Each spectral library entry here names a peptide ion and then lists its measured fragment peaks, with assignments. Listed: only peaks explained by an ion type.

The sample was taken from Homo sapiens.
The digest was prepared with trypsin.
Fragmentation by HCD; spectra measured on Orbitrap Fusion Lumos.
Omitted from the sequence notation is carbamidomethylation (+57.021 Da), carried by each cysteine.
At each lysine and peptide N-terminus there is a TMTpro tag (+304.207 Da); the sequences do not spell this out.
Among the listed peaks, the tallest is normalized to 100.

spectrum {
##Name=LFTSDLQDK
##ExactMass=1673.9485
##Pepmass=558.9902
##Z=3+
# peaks
120.081 = 6 <imm F>
203.066 = 3 <internal-SD>
242.150 = 4 <internal-LQ>
244.093 = 3 <internal-QD>
283.677 = 2 <y2(2+)>
286.103 = 5 <internal-TSD-H2O>
304.114 = 3 <internal-TSD>
305.214 = 9 <tag ion>
338.701 = 11 <y3-H2O(2+)>
390.304 = 5 <a1>
418.299 = 29 <b1>
451.320 = 37 <y1>
537.372 = 2 <a2>
565.367 = 38 <b2>
566.347 = 60 <y2>
648.404 = 6 <b3-H2O>
666.415 = 14 <b3>
676.394 = 3 <y3-H2O>
677.379 = 22 <y3-NH3>
694.406 = 21 <y3>
735.436 = 6 <b4-H2O>
753.447 = 6 <b4>
850.463 = 4 <b5-H2O>
868.473 = 100 <b5>
981.557 = 8 <b6>
}
Conf.: 99%